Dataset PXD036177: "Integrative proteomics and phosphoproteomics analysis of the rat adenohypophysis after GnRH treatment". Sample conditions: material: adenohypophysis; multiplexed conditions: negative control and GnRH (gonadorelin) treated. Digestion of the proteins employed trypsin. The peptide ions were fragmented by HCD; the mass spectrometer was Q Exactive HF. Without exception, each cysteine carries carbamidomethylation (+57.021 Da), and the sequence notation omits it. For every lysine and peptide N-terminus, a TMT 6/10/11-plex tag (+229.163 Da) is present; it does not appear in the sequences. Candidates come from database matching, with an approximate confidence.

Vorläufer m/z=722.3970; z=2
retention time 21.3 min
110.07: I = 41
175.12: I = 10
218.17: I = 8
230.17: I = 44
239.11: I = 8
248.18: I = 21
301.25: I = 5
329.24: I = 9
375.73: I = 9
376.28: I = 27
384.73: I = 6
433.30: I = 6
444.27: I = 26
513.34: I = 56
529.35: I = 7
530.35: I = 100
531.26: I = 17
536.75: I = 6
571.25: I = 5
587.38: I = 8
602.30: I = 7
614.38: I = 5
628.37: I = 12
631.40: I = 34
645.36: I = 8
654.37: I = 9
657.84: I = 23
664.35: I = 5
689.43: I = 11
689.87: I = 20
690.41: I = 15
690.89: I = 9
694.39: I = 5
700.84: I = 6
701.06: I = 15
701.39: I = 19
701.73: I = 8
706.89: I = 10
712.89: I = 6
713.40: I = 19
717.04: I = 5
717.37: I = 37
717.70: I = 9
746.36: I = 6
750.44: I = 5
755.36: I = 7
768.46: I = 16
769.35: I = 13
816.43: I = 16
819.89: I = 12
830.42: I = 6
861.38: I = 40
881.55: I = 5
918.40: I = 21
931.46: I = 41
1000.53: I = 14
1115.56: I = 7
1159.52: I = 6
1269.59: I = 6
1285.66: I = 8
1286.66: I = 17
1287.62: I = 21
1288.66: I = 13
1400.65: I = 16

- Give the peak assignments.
  376.28: y1 +K; 513.34: y2 +H; 628.37: y3 +D; 830.42: y5 +SD; 1000.53: y7 +GL; 1115.56: y8 +D; 329.24: b1 +V; 444.27: b2 +D; 614.38: b4 +GL; 816.43: b6 +SD; 931.46: b7 +D; 301.25: a1; 713.40: parent-H2O^2; 110.07: Imm-H; 230.17: whole tag

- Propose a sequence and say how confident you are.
  1. VDGLSDDHK (confidence 99%)
Likely co-fragmented peptide: GEDASGDGPGSQLHTPGK (3+, m/z 723.37): 433.30: y2; 530.35: y3; 531.26: b3; 602.30: b4; 631.40: y4; 746.36: b6; 768.46: y5; 861.38: b7; 881.55: y6; 918.40: b8; 1159.52: b11; 1400.65: b13